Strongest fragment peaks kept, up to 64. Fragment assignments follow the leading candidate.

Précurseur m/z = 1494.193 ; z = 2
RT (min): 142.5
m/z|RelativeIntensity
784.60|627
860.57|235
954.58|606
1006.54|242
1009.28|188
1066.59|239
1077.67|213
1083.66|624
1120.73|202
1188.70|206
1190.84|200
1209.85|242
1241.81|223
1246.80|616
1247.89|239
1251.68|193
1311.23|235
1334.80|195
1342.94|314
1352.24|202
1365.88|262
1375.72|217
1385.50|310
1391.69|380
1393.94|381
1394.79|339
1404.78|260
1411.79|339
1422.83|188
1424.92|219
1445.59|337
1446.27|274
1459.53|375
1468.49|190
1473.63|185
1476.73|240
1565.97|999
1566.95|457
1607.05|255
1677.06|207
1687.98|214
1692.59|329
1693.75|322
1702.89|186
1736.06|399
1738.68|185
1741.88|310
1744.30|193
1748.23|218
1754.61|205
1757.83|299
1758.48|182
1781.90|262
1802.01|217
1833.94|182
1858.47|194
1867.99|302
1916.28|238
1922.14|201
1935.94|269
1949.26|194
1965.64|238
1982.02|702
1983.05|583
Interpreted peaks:
ion	m/z
y7	784.60
y9 +GI	954.58
y10 +E	1083.66
y11 +Y	1246.80
y12 +F	1393.94
y14 +GD	1565.97
y17 +SSQ	1867.99
y19 +GG	1982.02
y21++ +GD	1077.67
y23++ +YT	1209.85
y26++ +AIT	1352.24
b10	1006.54
b12 +GG	1120.73
b15 +SSQ	1422.83
b18 +GDF	1741.88
y10-NH3	1066.59
y12-H2O	1375.72
b13-NH3	1190.84
b15-H2O	1404.78
y11 isotope	1247.89
y12 isotope	1394.79
y14 isotope	1566.95
y19 isotope	1983.05
ID: NAVAITYTGDGGSSQGDFYEGINFAAAYK
ID confidence: good, 90%
Formula: C133H191N33O46
Bonds covered: 11 of 28
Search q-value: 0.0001
Protein: Pyruvate dehydrogenase E1 component subunit alpha (pdhA, P60089)
Residues: 166-194
Taxon: Staphylococcus aureus
Residues whose order the peaks leave open: N1-V3, A4-T6, Y7-T8, G9-D10, S13-Q15, G16-D17, G21-I22, N23-K29

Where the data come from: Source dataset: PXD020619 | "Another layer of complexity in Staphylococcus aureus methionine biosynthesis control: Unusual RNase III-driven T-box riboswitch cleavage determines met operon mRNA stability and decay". Source species: Staphylococcus aureus subsp. aureus str. Newman. Sample details: strain: Newman; material: cells; medium: chemically defined medium without methionine; treatment: methionine addition after methionine deprivation; dose: 10 mM methionine; time: 240 min after methionine addition; method: Orbitrap Elite, label-free. Peptides were produced with trypsin as the protease. The spectra were recorded with CID fragmentation. Fragment m/z values are accurate only to about 0.5.